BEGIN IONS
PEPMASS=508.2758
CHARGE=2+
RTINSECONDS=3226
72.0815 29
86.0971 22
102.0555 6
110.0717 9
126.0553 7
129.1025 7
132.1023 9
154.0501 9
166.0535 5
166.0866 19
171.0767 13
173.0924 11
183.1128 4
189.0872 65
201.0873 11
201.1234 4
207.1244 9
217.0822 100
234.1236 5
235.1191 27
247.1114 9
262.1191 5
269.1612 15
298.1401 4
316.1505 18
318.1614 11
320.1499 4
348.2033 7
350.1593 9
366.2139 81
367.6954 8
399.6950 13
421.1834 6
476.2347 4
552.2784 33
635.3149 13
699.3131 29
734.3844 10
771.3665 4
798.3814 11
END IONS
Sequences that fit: {"AEEQAKNLL": "90%"}
PTMs: none | Molecular formula: C43H74N12O16 | Monoisotopic mass: 1014.5346 Da | Taxon: Homo sapiens | Measured neutral mass: 1014.537 Da | Order not fixed by the main ion series: A1-E2, E3-N7
Peak annotations:
86.0971 imm L/I
102.0555 imm E
132.1023 y(1)
173.0924 a(2)
201.0873 b(2)
771.3665 b(7)
Probably mixed in: SEVM(+15.99)GEPHL/2 at m/z 507.73, with b(2) 217.0822, y(2) 269.1612, b(3) 316.1505, y(3) 366.2139, y(5) 552.2784, y(6) 699.3131, y(7) 798.3814

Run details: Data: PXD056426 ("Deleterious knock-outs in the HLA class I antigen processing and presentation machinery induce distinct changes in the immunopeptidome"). Taxon: Homo sapiens. The study examines how knocking out single genes of the HLA class I antigen processing and presentation machinery (B2M, TAP1, TAP2, TAPBP, IRF2, PDIA3, ERAP1, GANAB, SPPL3, CANX, CALR) in isogenic HAP1 cells changes the presented immunopeptidome compared with wild type cells. Three biological replicates per clone were immunoprecipitated for HLA-I peptides and measured by DDA and DIA, alongside shotgun proteomics. Sample details: strain: HAP1; material: cultured cells; extract: HLA class I immunopeptides (W6/32 immunoprecipitation). Keep in mind that nobody digested this sample with a protease before measuring it. The fragmentation method was HCD, and the measurements were made on Q Exactive HF.